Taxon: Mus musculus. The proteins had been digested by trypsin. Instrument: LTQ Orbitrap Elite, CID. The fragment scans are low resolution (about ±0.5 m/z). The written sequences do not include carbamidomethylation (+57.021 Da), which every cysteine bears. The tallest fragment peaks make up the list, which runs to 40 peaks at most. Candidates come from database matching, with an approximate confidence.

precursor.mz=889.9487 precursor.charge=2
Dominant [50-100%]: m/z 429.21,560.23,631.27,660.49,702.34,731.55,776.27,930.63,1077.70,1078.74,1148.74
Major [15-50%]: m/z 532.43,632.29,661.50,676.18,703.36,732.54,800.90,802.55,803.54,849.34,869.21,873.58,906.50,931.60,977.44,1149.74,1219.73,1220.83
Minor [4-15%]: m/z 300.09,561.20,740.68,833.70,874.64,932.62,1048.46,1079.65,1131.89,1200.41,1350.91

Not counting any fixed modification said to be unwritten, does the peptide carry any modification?
Yes, record acetylation on the N-terminus.

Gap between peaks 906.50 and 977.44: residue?
Observed 70.94, residue mass 71.04, matched to alanine (A).

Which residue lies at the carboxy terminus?
That is lysine (K).

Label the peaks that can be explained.
660.49  y5
731.55  y6
802.55  y7
873.58  y8
930.63  y9
1077.70  y10
1148.74  y11
1219.73  y12
1350.91  y13
676.18  y13 2+
740.68  y14 2+
776.27  y15 2+
833.70  y16 2+
300.09  b3
429.21  b4
560.23  b5
631.27  b6
702.34  b7
849.34  b8
906.50  b9
977.44  b10
1048.46  b11
561.20  b5 M+1
632.29  b6 M+1
661.50  y5 M+1
703.36  b7 M+1
732.54  y6 M+1
874.64  y8 M+1
931.60  y9 M+1
1078.74  y10 M+1
1149.74  y11 M+1

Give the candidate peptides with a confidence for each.
[Acetyl]-ADAEMAAFGAAAPFLRK
Probability correct: 0.99

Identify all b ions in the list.
b3, b4, b5, b6, b7, b8, b9, b10 and b11.